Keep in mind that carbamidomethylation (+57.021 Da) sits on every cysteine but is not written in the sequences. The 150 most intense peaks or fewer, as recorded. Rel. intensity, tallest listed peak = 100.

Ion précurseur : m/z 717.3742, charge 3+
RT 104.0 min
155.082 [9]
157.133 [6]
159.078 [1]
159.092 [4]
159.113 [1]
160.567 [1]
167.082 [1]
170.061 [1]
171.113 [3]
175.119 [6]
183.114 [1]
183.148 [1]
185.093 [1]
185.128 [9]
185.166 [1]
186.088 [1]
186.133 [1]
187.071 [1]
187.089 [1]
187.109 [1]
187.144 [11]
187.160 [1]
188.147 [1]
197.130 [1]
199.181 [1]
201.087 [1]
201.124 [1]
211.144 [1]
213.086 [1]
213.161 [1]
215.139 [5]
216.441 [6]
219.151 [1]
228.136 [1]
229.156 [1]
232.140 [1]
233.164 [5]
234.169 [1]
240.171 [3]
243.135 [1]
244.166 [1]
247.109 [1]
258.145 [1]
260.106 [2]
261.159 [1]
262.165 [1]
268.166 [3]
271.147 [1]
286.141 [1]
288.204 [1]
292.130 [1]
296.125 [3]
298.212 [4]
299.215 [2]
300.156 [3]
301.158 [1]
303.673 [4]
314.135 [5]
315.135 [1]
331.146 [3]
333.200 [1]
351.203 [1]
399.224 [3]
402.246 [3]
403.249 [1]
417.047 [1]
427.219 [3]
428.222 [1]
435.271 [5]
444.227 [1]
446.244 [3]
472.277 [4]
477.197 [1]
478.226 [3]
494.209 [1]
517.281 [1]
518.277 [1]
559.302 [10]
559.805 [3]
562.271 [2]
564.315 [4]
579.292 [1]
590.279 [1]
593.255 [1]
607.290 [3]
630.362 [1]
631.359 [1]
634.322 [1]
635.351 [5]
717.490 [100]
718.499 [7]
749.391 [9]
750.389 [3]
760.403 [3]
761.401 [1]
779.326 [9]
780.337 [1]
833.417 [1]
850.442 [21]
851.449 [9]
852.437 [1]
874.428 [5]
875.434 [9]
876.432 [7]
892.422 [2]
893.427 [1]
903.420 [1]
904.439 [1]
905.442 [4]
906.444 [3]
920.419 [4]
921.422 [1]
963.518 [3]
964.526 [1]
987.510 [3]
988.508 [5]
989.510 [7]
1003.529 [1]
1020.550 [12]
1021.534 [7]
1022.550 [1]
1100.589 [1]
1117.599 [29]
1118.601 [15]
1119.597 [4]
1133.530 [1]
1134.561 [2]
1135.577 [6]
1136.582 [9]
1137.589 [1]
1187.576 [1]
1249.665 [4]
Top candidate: LAMQYPSEIPGITNAEFIR
Estimated confidence: 0.99
Mods: none
Formula: C97H152N24O29S
Matched intensity: 37%
Bonds covered: 14 of 18
Protein match: Fe-S cluster assembly ATPase SufC (sufC, A0AAX1K0V3)
Protein positions: 84-102
Specificity: one end was not made by the enzyme
Peak assignments: a2 at 157.133, y1 at 175.119, b2 at 185.128, b2 13C at 186.133, int IPG at 268.166, y2 at 288.204, int PSE-18 at 296.125, int PSE at 314.135, int PSE 13C at 315.135, int AMQ at 331.146, int PSEI at 427.219, int PSEI 13C at 428.222, y3 at 435.271, b4 at 444.227, int YPSE at 477.197, int AMQY at 494.209, y10(2+) at 559.302, y10(2+) 13C at 559.805, y4 at 564.315, a5 at 579.292, b5 at 607.290, y5 at 635.351, y6 at 749.391, y6 13C at 750.389, y7-17 at 833.417, y7 at 850.442, y7 13C at 851.449, a8 at 892.422, a8 13C at 893.427, b8 at 920.419, b8 13C at 921.422, y8 at 963.518, y8 13C at 964.526, y9-17 at 1003.529, y9 at 1020.550, y10 at 1117.599, y10 13C at 1118.601, y10 13C2 at 1119.597, b11 at 1187.576

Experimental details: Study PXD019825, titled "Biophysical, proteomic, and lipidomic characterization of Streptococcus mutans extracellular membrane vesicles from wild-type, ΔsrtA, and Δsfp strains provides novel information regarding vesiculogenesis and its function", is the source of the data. Sample from Streptococcus mutans serotype C. The sample: material: cytoplasmic membrane; medium: Terleckyj defined medium; genotype: wild type. Cleaved with trypsin. Data were collected on Q Exactive HF.